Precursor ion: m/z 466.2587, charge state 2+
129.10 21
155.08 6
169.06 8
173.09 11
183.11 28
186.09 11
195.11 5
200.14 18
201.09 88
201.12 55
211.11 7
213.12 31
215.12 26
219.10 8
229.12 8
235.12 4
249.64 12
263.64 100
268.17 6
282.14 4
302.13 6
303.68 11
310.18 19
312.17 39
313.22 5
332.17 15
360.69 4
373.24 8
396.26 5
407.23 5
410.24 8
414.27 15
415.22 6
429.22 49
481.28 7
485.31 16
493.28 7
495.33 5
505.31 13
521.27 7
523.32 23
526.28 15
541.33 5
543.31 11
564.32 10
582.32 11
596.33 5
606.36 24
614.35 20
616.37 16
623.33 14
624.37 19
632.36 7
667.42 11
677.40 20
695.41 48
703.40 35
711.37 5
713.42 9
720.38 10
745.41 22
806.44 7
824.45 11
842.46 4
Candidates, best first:
1. EVAKITAEA: high, 98%
PTMs: none
Elemental formula: C40H70N10O15
Intensity explained: 37%
Bond coverage: 5 of 8
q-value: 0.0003
Source protein: Nuclear receptor coactivator 3 (NCOA3, Q9Y6Q9)
Residues: 697-705
Taxon: Homo sapiens
Marked peaks: 201.09: y2-18; 201.12: a2; 695.41: b7-18; 703.40: y7; 523.32: b5-18; 614.35: y6-18; 624.37: b6-18; 414.27: int AKIT; 824.45: b8-18; 713.42: b7; 229.12: b2; 410.24: b4-18; 219.10: y2; 211.11: b2-18; 632.36: y6; 302.13: int TAE; 415.22: int ITAE; 541.33: b5; 313.22: int AKI; 842.46: b8; 282.14: b3-18

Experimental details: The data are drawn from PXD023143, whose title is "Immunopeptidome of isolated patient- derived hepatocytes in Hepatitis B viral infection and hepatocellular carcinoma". Biological source: Homo sapiens. A protease was not used on the sample before the peptides were measured. MS instrument: Orbitrap Fusion Lumos | fragmentation: HCD.